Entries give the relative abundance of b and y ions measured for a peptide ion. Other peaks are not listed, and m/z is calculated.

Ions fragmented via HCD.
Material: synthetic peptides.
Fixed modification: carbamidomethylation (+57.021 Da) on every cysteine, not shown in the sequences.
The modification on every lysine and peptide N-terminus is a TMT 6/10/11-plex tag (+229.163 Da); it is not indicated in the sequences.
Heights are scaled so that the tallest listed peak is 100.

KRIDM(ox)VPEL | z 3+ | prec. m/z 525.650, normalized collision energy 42
{132.1019, 12} y1
{261.1445, 2} y2
{358.1973, 10} y3
{372.2682, 5} b2^2
{428.8103, 3} b3^2
{486.3238, 100} b4^2
{559.8414, 29} b5^2
{609.3757, 5} b6^2
{722.4233, 1} b8^2
{971.6402, 2} b4

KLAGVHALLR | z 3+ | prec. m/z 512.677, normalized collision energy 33
{175.1190, 100} y1
{288.2030, 14} y2
{294.2177, 22} b1^2
{305.1952, 12} y5^2
{350.7597, 24} b2^2
{386.2783, 22} b3^2
{401.2871, 9} y3
{414.7890, 18} b4^2
{464.3232, 37} b5^2
{472.3242, 11} y4
{475.3007, 4} y9^2
{532.8527, 49} b6^2
{568.3712, 59} b7^2
{609.3831, 17} y5
{624.9133, 31} b8^2
{681.4553, 18} b9^2
{765.4730, 17} y7
{836.5101, 11} y8
{927.6392, 7} b5
{949.5942, 8} y9

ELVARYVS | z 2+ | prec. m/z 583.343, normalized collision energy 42
{106.0499, 1} y1
{205.1183, 5} y2
{359.2128, 42} b1
{399.7554, 100} b5^2
{472.2969, 55} b2
{481.2870, 24} b6^2
{524.2827, 4} y4
{530.8213, 12} b7^2
{571.3653, 82} b3
{595.3198, 9} y5
{642.4024, 41} b4
{694.3882, 10} y6
{807.4723, 31} y7

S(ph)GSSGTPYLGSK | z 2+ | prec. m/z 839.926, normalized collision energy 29
{376.2757, 30} y1
{397.1686, 31} b1
{447.2683, 4} y6^2
{463.3078, 20} y2
{520.3292, 64} y3
{628.2541, 5} b4
{633.4133, 29} y4
{786.3232, 6} b6
{796.4766, 9} y5
{893.5294, 100} y6
{994.5771, 12} y7
{1051.5985, 16} y8
{1138.6306, 11} y9
{1159.5234, 5} b9
{1225.6626, 6} y10
{1282.6841, 19} y11

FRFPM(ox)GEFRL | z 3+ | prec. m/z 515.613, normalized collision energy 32
{132.1019, 14} y1
{267.1735, 51} b2^2
{288.2030, 3} y2
{340.7077, 19} b3^2
{377.2386, 5} b1
{389.2341, 3} b4^2
{433.2155, 38} y7^2
{435.2714, 82} y3
{462.7518, 8} b5^2
{491.2625, 5} b6^2
{506.7497, 6} y8^2
{533.3397, 2} b2
{555.7838, 100} b7^2
{564.3140, 7} y4
{621.3355, 55} y5
{629.3181, 20} b8^2
{768.3709, 8} y6
{865.4236, 8} y7

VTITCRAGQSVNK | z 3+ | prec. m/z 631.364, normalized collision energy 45
{329.2386, 54} b1
{376.2757, 100} y1
{430.2863, 74} b2
{480.7785, 9} b6^2
{490.3187, 55} y2
{543.3704, 48} b3
{589.3871, 23} y3
{644.4180, 32} b4
{652.3531, 6} b10^2
{675.3615, 9} y10^2
{676.4191, 33} y4
{782.4274, 13} y12^2
{804.4487, 17} b5
{861.4991, 18} y6
{932.5363, 21} y7